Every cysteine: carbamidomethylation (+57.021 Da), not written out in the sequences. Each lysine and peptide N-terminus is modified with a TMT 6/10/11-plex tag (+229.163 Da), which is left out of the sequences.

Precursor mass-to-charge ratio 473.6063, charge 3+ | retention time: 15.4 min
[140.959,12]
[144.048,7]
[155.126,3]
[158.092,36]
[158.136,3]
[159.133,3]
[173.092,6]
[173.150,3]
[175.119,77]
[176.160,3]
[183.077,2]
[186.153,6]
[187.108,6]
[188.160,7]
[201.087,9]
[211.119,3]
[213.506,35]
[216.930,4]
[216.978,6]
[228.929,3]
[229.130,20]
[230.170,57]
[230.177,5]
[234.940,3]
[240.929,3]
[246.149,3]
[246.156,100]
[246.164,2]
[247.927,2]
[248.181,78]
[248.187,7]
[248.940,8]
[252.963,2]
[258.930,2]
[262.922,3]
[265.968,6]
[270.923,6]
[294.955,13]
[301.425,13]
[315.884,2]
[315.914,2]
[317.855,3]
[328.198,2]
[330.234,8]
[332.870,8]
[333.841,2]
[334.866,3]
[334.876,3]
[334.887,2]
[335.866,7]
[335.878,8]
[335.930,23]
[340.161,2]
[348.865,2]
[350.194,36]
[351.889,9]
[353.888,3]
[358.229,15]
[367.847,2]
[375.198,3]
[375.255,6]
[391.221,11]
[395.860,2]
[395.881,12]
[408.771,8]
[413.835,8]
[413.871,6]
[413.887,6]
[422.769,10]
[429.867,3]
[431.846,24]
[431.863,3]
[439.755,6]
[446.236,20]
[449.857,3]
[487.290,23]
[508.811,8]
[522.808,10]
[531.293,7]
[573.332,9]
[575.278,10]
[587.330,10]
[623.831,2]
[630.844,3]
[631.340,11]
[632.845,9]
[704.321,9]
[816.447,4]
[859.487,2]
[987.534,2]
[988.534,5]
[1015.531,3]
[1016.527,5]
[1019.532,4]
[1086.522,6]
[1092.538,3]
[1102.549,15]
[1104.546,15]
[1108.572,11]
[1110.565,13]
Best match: QKEEAEAR, probability 0.99
Elemental formula: C54[13C]8H105N15[15N]2O20
Error: +2.8 ppm
Intensity explained: 40%
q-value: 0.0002
From protein: MAP7 domain-containing protein 1 (Map7d1, A2AJI0)
Observed mass: 1417.797 Da
Interpreted peaks: y1-NH3 = 158.092; y1 = 175.119; y2-NH3 = 229.130; intact tag = 230.170; y2 = 246.156; a1 = 330.234; b1 = 358.229; y3 = 375.198; b3^2 = 422.769; y4 = 446.236; b4^2 = 487.290; b5^2 = 522.808; y7^2 = 531.293; y5 = 575.278; b6^2 = 587.330; y6 = 704.321

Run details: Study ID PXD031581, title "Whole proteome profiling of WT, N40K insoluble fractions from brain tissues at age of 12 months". The sample under study is from Mus musculus. Sample details: run type: fraction series; material: hippocampus; time: 12 months of age; extract: RIPA-insoluble fraction (8 M urea, 2% SDS); tmt mix: wild type and N40K transgenic; fraction: 30. Digestion was done with trypsin. MS instrument: Q Exactive HF | fragmentation: HCD.